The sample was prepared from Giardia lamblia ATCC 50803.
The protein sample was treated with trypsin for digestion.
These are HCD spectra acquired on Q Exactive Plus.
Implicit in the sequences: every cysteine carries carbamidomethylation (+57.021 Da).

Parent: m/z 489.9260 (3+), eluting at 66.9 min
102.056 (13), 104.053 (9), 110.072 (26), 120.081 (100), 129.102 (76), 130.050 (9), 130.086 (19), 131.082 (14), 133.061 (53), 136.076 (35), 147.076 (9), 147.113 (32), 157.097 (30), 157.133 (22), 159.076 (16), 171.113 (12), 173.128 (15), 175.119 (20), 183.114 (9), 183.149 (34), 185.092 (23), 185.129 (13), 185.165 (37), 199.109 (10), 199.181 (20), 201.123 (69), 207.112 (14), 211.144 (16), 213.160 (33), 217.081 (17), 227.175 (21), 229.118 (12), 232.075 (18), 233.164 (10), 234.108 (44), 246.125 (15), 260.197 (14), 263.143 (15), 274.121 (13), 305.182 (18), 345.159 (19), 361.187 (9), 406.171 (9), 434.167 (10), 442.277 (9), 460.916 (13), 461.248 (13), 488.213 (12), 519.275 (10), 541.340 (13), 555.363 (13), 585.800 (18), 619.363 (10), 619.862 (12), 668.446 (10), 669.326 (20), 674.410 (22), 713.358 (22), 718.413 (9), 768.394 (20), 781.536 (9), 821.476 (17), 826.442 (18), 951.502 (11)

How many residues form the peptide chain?
Number of residues: 14.

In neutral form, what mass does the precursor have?
By the relation M = (m/z − 1.00728) × 3, M is 1466.756 Da.

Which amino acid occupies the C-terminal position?
That is lysine (K).

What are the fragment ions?
- Imm-H, 110.072
- y1-H2O, 129.102
- y1-NH3, 130.086
- y1, 147.113
- a2, 157.097
- b2, 185.092
- y3, 305.182
- y13(3+), 460.916
- y13(3+) iso1, 461.248
- y5, 519.275
- y11(2+), 585.800
- y7, 713.358
- y8, 826.442

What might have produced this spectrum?
SPICAILGHVDTGK 99%